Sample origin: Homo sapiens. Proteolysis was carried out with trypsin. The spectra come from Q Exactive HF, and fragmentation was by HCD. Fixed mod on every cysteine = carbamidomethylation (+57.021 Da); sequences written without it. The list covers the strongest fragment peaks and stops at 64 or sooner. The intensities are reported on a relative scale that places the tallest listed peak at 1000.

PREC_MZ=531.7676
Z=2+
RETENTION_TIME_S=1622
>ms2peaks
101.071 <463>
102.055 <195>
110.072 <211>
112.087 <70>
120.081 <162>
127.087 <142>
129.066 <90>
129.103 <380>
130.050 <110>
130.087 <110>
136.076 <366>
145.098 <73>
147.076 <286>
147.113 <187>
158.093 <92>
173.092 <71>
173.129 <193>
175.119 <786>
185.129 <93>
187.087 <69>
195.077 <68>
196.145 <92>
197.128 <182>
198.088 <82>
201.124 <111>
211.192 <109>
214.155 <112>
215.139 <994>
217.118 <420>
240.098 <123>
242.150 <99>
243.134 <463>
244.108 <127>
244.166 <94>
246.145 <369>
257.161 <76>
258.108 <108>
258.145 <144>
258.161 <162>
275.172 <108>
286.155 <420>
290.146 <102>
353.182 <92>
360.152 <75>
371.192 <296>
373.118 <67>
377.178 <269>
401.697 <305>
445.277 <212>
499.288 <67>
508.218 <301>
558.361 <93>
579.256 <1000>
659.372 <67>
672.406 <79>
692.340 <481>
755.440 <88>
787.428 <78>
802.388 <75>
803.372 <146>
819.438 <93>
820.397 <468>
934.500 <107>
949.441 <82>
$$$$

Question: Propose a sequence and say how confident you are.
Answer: LEQIAMSDR
ID confidence: firm, 99%

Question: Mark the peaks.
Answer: 175.12 is y1+; 290.15 is y2+; 377.18 is y3+; 508.22 is y4+; 579.26 is y5+; 692.34 is y6+; 820.40 is y7+; 949.44 is y8+; 243.13 is b2+; 371.19 is b3+; 158.09 is y1-NH3+; 360.15 is y3-NH3+; 802.39 is y7-H2O+; 803.37 is y7-NH3+; 401.70 is y7-H2O++; 353.18 is b3-H2O+; 215.14 is a2+; 185.13 is int. IA; 214.16 is int. QI-CO; 240.10 is int. EQ-H2O; 242.15 is int. QI; 258.11 is int. EQ; 101.07 is Imm-Q; 102.06 is Imm-E; 112.09 is Imm-R-NH3

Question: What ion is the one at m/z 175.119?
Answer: m/z 175.119 is y1+: the last residue (R), charge 1+.